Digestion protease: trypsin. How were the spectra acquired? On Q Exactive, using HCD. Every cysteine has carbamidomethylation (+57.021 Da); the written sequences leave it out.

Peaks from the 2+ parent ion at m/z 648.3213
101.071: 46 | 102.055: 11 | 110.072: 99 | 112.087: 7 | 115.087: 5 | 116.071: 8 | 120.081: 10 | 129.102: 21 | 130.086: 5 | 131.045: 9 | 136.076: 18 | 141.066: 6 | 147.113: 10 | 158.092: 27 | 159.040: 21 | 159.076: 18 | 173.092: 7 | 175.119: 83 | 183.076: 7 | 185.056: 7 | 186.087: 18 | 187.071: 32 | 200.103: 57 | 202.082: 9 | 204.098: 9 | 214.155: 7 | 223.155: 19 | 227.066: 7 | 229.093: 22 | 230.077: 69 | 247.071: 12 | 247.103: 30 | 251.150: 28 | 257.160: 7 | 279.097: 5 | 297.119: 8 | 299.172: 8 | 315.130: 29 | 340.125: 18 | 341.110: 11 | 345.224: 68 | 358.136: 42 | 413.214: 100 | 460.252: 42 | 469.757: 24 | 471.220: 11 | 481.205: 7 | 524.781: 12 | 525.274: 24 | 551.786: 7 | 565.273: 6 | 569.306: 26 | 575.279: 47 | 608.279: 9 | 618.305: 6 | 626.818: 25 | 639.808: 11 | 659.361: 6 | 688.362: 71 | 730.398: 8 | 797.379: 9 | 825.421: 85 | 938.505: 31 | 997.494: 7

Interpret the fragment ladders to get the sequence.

At charge 2+, a precursor m/z of 648.3213 gives a neutral mass of 1294.628 Da.

Beginning at water plus a proton (19.018), read the y ions from the C-terminus:
y1 175.119: +156.101 = R
y3 345.224: +170.105 = a gap that fits A + V, or G + L/I (order open)
y4 460.252: +115.028 = D
y5 575.279: +115.027 = D
y6 688.362: +113.083 = L/I
y7 825.421: +137.059 = H
y8 938.505: +113.084 = L/I
The gap from the last y ion to the whole peptide (MH+) is 357.13, which corresponds to an unassigned stretch

b ladder (N-terminus first), start = proton (1.007):
b1 159.040: +158.033 = D with the terminal +43.01
b2 230.077: +71.037 = A
b3 358.136: +128.059 = Q
b4 471.220: +113.084 = L/I
b5 608.279: +137.059 = H

Partial sequence: [+43.0058]-DAQLHLDD[170.105 Da]R. Each L may be isoleucine.

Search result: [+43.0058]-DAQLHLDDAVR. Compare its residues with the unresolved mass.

AV weighs 170.106, for the gap of 170.105.
Its calculated mass is 1294.627 Da, and the precursor gives 1294.628.

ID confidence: 0.85
Peak assignments: 101.071 [imm(Q)], 110.072 [imm(H)], 112.087 [imm(R-NH3)], 131.045 [a1], 158.092 [y1-NH3], 159.040 [b1], 159.076 [DA-CO internal], 175.119 [y1], 187.071 [DA internal], 200.103 [AQ internal], 202.082 [a2], 223.155 [LH-CO internal], 230.077 [b2], 251.150 [LH internal], 257.160 [y2-NH3], 340.125 [b3-H2O], 341.110 [b3-NH3], 345.224 [y3], 358.136 [b3], 413.214 [y7++], 460.252 [y4], 469.757 [y8++], 471.220 [b4], 481.205 [HLDD internal], 524.781 [y9-H2O++], 525.274 [y9-NH3++], 569.306 [y10++], 575.279 [y5], 608.279 [b5], 639.808 [prec-NH3++], 688.362 [y6], 825.421 [y7], 938.505 [y8]